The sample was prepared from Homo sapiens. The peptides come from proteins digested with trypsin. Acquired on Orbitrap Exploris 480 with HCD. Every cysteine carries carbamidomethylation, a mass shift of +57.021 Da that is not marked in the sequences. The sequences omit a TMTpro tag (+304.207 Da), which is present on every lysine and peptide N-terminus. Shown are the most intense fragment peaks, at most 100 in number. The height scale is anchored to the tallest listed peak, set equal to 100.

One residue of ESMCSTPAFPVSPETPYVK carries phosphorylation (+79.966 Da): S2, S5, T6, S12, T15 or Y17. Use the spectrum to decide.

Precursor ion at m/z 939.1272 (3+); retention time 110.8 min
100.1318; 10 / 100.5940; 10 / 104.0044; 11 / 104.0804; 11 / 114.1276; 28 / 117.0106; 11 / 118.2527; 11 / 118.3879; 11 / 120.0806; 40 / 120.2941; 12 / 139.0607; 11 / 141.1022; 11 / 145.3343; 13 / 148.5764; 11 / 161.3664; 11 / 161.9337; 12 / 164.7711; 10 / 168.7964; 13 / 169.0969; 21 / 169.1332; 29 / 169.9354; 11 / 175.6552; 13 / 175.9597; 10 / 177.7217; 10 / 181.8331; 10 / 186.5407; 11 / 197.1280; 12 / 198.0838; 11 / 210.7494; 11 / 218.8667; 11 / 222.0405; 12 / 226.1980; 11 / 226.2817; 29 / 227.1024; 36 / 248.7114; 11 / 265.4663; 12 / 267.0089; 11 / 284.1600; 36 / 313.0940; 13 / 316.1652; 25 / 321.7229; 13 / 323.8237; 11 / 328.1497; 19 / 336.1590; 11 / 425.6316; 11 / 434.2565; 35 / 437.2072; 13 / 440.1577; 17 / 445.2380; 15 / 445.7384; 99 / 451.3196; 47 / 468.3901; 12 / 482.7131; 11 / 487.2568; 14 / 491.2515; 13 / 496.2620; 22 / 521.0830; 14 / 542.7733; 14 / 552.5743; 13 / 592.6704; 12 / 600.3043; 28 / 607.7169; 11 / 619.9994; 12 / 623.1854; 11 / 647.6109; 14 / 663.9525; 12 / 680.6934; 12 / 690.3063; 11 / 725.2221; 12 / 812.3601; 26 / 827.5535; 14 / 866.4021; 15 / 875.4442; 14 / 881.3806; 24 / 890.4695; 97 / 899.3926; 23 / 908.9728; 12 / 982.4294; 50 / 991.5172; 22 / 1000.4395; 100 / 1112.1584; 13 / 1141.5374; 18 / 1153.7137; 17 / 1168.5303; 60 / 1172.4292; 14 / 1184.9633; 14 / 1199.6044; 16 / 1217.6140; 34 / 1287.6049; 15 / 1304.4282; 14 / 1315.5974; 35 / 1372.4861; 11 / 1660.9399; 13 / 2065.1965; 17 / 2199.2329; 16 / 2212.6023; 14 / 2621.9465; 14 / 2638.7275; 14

Y17 accounts for y4++ at 445.7384 and y4 at 890.4695, which T15 cannot do. Supporting ion data: y4++ at 445.7384, y4 at 890.4695 and y7 at 1217.6140. Fit: Y17, not S12. y4++ at 445.7384, y4 at 890.4695 and b6 at 1000.4395 can be matched with the modification on Y17, but not with it on T6. Y17 is the site: ESMCSTPAFPVSPETPY[+79.9663]VK.

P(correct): 0.99
Explained peaks: y1 = 451.3196, y4 = 890.4695, y4++ = 445.7384, y5 = 991.5172, y5++ = 496.2620, y7 = 1217.6140, b1 = 434.2565, b4 = 812.3601, b5 = 899.3926, b6 = 1000.4395, b8 = 1168.5303, b9 = 1315.5974, y5-H2O++ = 487.2568, y7-H2O = 1199.6044, y7-H2O++ = 600.3043, b5-H2O = 881.3806, b6-H2O = 982.4294, a9 = 1287.6049, int PA-CO = 141.1022, int PA = 169.0969, int PV-CO = 169.1332, int PV = 197.1280, int PE = 227.1024, int PVS = 284.1600, int PAF = 316.1652, int PET = 328.1497, int PY[+79.9663]V = 440.1577, F immonium = 120.0806